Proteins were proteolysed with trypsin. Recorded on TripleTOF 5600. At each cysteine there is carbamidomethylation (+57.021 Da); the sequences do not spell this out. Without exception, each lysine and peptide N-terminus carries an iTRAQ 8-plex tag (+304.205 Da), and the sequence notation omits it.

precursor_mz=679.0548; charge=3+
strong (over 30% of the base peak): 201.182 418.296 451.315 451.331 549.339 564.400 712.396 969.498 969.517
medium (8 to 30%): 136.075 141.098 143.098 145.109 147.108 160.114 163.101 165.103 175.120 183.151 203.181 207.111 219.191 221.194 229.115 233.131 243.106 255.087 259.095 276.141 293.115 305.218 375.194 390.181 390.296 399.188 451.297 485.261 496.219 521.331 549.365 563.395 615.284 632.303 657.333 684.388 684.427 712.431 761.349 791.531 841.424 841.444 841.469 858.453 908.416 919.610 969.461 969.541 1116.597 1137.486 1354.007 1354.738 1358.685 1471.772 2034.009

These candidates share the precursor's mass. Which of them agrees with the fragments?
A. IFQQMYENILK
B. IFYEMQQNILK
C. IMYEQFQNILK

The answer is C, IMYEQFQNILK.

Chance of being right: 99%
Explained peaks: y2+ (564.400); b1+ (418.296); y1+ (451.315); b5+ (969.498); b2+ (549.339); b3+ (712.396); Y immonium (136.075); b4+ (841.444); b9+ (1471.772); y4+ (791.531); b8+ (1358.685); a1+ (390.296)